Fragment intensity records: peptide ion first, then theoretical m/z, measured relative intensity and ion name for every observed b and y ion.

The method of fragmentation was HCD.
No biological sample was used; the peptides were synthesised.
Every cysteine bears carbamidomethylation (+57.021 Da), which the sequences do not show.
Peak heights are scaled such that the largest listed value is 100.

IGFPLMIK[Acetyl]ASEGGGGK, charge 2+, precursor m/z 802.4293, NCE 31
(147.113,3) (y(1)); (171.113,9) (b(2)); (204.134,5) (y(2)); (261.156,5) (y(3));
(318.177,15) (y(4)); (375.199,25) (y(5)); (415.234,19) (b(4)); (416.712,2) (y(9)++);
(473.254,4) (y(10)++); (504.241,12) (y(6)); (528.318,8) (b(5)); (538.774,8) (y(11)++);
(591.273,39) (y(7)); (595.316,3) (y(12)++); (643.842,100) (y(13)++); (659.359,12) (b(6));
(662.310,66) (y(8)); (717.376,22) (y(14)++); (772.443,3) (b(7)); (832.416,91) (y(9));
(942.548,2) (b(8)); (945.500,80) (y(10)); (1076.541,87) (y(11)); (1189.625,29) (y(12));
(1286.681,61) (b(12)); (1490.767,5) (y(15))

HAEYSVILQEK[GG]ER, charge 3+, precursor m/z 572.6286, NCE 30
(175.119,9) (y(1)); (209.103,9) (b(2)); (294.624,1) (b(5)++); (304.162,10) (y(2));
(338.146,6) (b(3)); (344.158,2) (b(6)++); (400.701,7) (b(7)++); (402.204,6) (y(5)++);
(457.243,3) (b(8)++); (458.746,16) (y(6)++); (501.209,12) (b(4)); (515.288,3) (y(7)++);
(546.299,29) (y(3)); (588.241,28) (b(5)); (675.342,69) (y(4)); (687.310,100) (b(6));
(800.394,71) (b(7)); (803.401,99) (y(5)); (913.478,10) (b(8)); (916.485,69) (y(6));
(1029.569,11) (y(7)); (1041.536,1) (b(9))

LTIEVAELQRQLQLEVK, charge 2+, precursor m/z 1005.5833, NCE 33
(147.113,60) (y(1)); (215.139,65) (b(2)); (246.181,100) (y(2)); (375.224,53) (y(3));
(457.266,73) (b(4)); (488.308,70) (y(4)); (556.334,13) (b(5)); (641.362,56) (b(11)++);
(697.904,19) (b(12)++); (777.454,17) (y(13)++); (818.475,19) (b(14)++); (841.975,15) (y(14)++);
(949.041,18) (y(16)++); (997.556,25) (b(9)); (1013.610,17) (y(8)); (1141.669,21) (y(9));
(1153.658,23) (b(10)); (1254.753,15) (y(10)); (1281.716,25) (b(11)); (1394.800,57) (b(12));
(1454.833,56) (y(12)); (1522.859,39) (b(13)); (1635.943,17) (b(14)); (1764.985,20) (b(15))

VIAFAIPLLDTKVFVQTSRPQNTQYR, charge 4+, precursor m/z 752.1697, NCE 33
(175.119,13) (y(1)); (213.160,41) (b(2)); (284.197,19) (b(3)); (431.265,3) (b(4));
(502.302,5) (b(5)); (625.815,3) (y(10)++); (651.682,3) (y(16)+++); (689.845,5) (y(11)++);
(690.024,3) (y(17)+++); (727.719,8) (y(18)+++); (739.379,7) (y(12)++); (765.413,6) (y(19)+++);
(797.764,55) (y(20)+++); (812.913,21) (y(13)++); (835.459,7) (y(21)+++); (862.447,21) (y(14)++);
(906.443,7) (y(7)); (926.495,12) (y(15)++); (969.534,2) (y(25)+++); (977.019,28) (y(16)++);
(1034.532,28) (y(17)++); (1091.074,26) (y(18)++); (1147.616,10) (y(19)++); (1196.143,100) (y(20)++);
(1252.685,2) (y(21)++); (1288.203,2) (y(22)++)

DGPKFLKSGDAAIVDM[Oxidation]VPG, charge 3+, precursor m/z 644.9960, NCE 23
(173.092,100) (y(2)); (272.160,2) (y(3)); (594.306,3) (b(12)++); (650.848,8) (b(13)++);
(658.356,5) (b(6)); (700.383,7) (b(14)++); (757.896,16) (b(15)++); (817.412,2) (y(8));
(831.414,35) (b(16)++); (880.948,47) (b(17)++); (1300.690,1) (b(13))

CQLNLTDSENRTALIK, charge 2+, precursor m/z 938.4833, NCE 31
(147.113,31) (y(1)); (260.197,43) (y(2)); (289.096,100) (b(2)); (373.281,8) (y(3));
(402.181,43) (b(3)); (516.224,32) (b(4)); (629.308,25) (b(5)); (752.346,47) (b(13)++);
(794.439,31) (y(14)++); (808.888,38) (b(14)++); (865.431,20) (b(15)++); (1031.584,63) (y(9));
(1146.611,43) (y(10)); (1247.659,74) (y(11)); (1360.743,38) (y(12)); (1474.786,44) (y(13));
(1503.686,7) (b(13)); (1587.870,29) (y(14)); (1616.770,13) (b(14))

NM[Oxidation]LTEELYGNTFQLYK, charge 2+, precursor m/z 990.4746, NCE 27
(147.113,9) (y(1)); (262.086,100) (b(2)); (310.176,24) (y(2)); (375.170,38) (b(3));
(423.260,20) (y(3)); (476.217,25) (b(4)); (551.319,15) (y(4)); (605.260,8) (b(5));
(698.387,12) (y(5)); (734.303,22) (b(6)); (799.435,12) (y(6)); (847.387,17) (b(7));
(913.478,14) (y(7)); (933.453,1) (y(15)++); (970.499,95) (y(8)); (1010.450,8) (b(8));
(1067.471,3) (b(9)); (1133.563,92) (y(9)); (1181.514,1) (b(10)); (1246.647,48) (y(10));
(1282.562,3) (b(11)); (1375.689,35) (y(11)); (1504.732,38) (y(12)); (1557.689,2) (b(13));
(1605.780,44) (y(13)); (1670.773,3) (b(14)); (1718.864,24) (y(14))

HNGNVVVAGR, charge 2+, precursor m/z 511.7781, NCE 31
(175.119,10) (y(1)); (232.140,4) (y(2)); (252.109,49) (b(2)); (303.178,7) (y(3));
(309.131,2) (b(3)); (402.246,10) (y(4)); (423.173,5) (b(4)); (501.314,16) (y(5));
(522.242,7) (b(5)); (600.383,8) (y(6)); (621.310,4) (b(6)); (714.426,10) (y(7));
(720.379,3) (b(7)); (771.447,77) (y(8)); (885.490,100) (y(9))

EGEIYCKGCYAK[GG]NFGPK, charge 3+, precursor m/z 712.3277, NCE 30
(147.113,13) (y(1)); (187.071,17) (b(2)); (244.166,17) (y(2)); (301.187,8) (y(3));
(316.114,21) (b(3)); (438.240,8) (y(7)++); (448.255,9) (y(4)); (562.298,22) (y(5));
(692.346,18) (y(11)++); (772.361,60) (y(12)++); (804.436,14) (y(6)); (853.893,100) (y(13)++);
(875.473,27) (y(7)); (910.435,23) (y(14)++); (1038.537,15) (y(8)); (1198.567,12) (y(9));
(1255.589,21) (y(10))

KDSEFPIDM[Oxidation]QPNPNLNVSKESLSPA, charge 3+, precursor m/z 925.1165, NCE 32
(187.108,100) (y(2)); (244.129,7) (b(2)); (274.140,18) (y(3)); (331.161,2) (b(3));
(409.208,1) (b(7)++); (460.204,5) (b(4)); (540.239,1) (b(9)++); (607.272,23) (b(5));
(678.362,3) (y(13)++); (704.325,2) (b(6)); (731.393,4) (y(7)); (817.409,9) (b(7));
(818.425,9) (y(8)); (917.494,2) (y(9)); (932.436,7) (b(8)); (1031.537,3) (y(10));
(1079.471,2) (b(9)); (1207.530,6) (b(10)); (1355.717,2) (y(13)); (1418.626,2) (b(12))

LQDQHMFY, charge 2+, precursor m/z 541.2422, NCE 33
(182.081,100) (y(1)); (242.150,60) (b(2)); (311.651,17) (b(5)++); (329.150,44) (y(2));
(357.177,8) (b(3)); (377.171,13) (b(6)++); (484.700,4) (y(7)++); (485.235,7) (b(4));
(597.249,43) (y(4)); (622.294,52) (b(5)); (725.308,15) (y(5)); (753.335,45) (b(6));
(840.334,50) (y(6)); (900.403,15) (b(7)); (968.393,20) (y(7))

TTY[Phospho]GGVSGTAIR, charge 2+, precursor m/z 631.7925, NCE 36
(175.119,12) (y(1)); (203.103,24) (b(2)); (288.203,6) (y(2)); (359.240,7) (y(3));
(446.132,3) (b(3)); (460.288,5) (y(4)); (503.154,3) (b(4)); (517.309,27) (y(5));
(560.175,2) (b(5)); (581.269,6) (y(11)++); (604.341,79) (y(6)); (703.410,18) (y(7));
(760.431,34) (y(8)); (817.453,100) (y(9)); (1060.482,64) (y(10)); (1161.530,4) (y(11))

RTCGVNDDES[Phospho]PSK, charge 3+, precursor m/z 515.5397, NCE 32
(147.113,12) (y(1)); (209.597,6) (b(3)++); (234.145,6) (y(2)); (238.108,7) (b(4)++);
(331.198,21) (y(3)); (418.187,17) (b(3)); (475.208,100) (b(4)); (574.277,41) (b(5));
(742.266,13) (y(6)); (857.292,20) (y(7)); (971.335,18) (y(8))